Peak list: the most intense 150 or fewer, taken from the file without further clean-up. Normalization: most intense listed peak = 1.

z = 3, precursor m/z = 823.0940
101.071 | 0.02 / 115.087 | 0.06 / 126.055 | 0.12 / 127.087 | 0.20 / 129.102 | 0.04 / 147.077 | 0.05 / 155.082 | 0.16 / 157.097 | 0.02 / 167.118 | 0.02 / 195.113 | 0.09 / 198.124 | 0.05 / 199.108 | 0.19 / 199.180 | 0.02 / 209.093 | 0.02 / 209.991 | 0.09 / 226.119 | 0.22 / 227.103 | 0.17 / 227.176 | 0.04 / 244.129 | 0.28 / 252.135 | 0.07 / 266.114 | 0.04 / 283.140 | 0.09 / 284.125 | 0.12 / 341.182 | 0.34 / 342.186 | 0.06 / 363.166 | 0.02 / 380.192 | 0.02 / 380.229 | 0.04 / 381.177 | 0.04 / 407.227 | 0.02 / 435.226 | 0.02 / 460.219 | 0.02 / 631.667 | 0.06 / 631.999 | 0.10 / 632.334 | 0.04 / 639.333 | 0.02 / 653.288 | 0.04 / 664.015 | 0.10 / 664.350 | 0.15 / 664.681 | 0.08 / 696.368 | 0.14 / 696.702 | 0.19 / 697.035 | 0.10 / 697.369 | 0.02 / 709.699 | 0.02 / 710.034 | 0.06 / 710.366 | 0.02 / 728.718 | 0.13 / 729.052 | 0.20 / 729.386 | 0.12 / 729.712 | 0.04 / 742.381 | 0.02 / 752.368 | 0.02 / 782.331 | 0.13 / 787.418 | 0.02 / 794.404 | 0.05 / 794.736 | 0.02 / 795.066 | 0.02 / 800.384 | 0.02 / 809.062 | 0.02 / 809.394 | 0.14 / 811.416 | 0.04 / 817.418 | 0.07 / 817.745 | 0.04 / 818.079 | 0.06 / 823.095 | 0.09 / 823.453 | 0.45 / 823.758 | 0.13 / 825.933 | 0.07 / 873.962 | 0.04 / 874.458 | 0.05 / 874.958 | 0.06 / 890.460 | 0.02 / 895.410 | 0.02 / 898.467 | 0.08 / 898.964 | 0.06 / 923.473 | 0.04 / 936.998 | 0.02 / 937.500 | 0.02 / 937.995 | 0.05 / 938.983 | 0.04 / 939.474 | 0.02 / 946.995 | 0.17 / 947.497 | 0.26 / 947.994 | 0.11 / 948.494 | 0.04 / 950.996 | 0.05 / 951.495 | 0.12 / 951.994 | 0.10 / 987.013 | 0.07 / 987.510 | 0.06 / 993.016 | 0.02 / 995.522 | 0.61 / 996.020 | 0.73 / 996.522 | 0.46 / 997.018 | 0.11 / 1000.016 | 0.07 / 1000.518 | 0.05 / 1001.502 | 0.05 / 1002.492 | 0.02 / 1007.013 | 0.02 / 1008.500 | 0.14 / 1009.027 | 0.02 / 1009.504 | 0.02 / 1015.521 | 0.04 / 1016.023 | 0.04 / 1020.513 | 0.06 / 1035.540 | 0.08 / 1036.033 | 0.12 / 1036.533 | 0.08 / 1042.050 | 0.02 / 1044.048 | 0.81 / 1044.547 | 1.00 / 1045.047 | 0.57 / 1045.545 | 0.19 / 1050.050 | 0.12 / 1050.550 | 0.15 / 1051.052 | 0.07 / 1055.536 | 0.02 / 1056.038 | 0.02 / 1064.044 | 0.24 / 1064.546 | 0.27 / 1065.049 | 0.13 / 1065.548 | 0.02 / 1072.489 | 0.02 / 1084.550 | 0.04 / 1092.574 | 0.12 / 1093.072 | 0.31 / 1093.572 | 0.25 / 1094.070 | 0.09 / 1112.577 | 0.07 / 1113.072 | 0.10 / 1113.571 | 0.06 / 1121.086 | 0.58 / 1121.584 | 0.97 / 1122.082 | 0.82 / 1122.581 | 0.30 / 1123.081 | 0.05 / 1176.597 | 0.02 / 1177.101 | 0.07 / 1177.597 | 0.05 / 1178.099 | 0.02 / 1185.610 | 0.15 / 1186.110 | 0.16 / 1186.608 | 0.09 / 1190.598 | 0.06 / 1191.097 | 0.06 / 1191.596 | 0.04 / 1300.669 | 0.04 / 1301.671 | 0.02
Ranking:
#1 PQ[Deamidated]GPPPPPQGGRPPRPAQGQQPPQ (confidence 0.99)
PTMs: deamidation on Q2
Calculated monoisotopic mass: 2466.2516 Da
Intensity explained: 72%
Backbone bonds with an ion: 12 of 23
Protein: Basic salivary proline-rich protein 4 (PRB4, P10163)
Organism: Homo sapiens
Neutral mass: 2466.260 Da
Fragment ions: imm(Q) (101.071), internal GP-CO (127.087), y1 (147.077), internal GP (155.082), internal PP-CO (167.118), internal PP (195.113), a2 (199.108), b2-H2O (209.093), y2-H2O (226.119), b2 (227.103), y2 (244.129), internal GPP (252.135), b3-H2O (266.114), internal PQG (283.140), b3 (284.125), y3 (341.182), y3 iso1 (342.186), b4-H2O (363.166), internal PPQG (380.192), b4 (381.177), b5-H2O (460.219), y21+++ (728.718), y21+++ iso1 (729.052), y21+++ iso2 (729.386), b8-NH3 (752.368), precursor-NH3+++ (817.418), precursor-NH3+++ iso1 (817.745), precursor-NH3+++ iso2 (818.079), precursor+++ (823.095), y17++ (898.467), y17++ iso1 (898.964), y18++ (946.995), y18++ iso1 (947.497), y18++ iso2 (947.994), y18++ iso3 (948.494), y19-NH3++ (987.013), y19-NH3++ iso1 (987.510), y19++ (995.522), y19++ iso1 (996.020), y19++ iso2 (996.522), y19++ iso3 (997.018), b20++ (1000.016), b20++ iso1 (1000.518), y20-NH3++ (1035.540), y20-NH3++ iso1 (1036.033), y20-NH3++ iso2 (1036.533), y20++ (1044.048), y20++ iso1 (1044.547), y20++ iso2 (1045.047), y20++ iso3 (1045.545), b21-NH3++ (1055.536), b21-NH3++ iso1 (1056.038), b21++ (1064.044), b21++ iso1 (1064.546), b21++ iso2 (1065.049), b21++ iso3 (1065.548), y21++ (1092.574), b22++ (1112.577), b22++ iso1 (1113.072), b22++ iso2 (1113.571), y22++ (1121.086), y22++ iso1 (1121.584), y22++ iso2 (1122.082), y22++ iso3 (1122.581), y23-NH3++ (1177.101), y23-NH3++ iso1 (1177.597), y23-NH3++ iso2 (1178.099), y23++ (1185.610), y23++ iso1 (1186.110), y23++ iso2 (1186.608), y12 (1300.669), y12 iso1 (1301.671)

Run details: The sample derives from Homo sapiens. Sample conditions: material: stimulated saliva; extract: LysC and trypsin digest; method: nano-LC C18 reversed phase, Q Exactive HF, top12 DDA HCD. Dissociation method: HCD.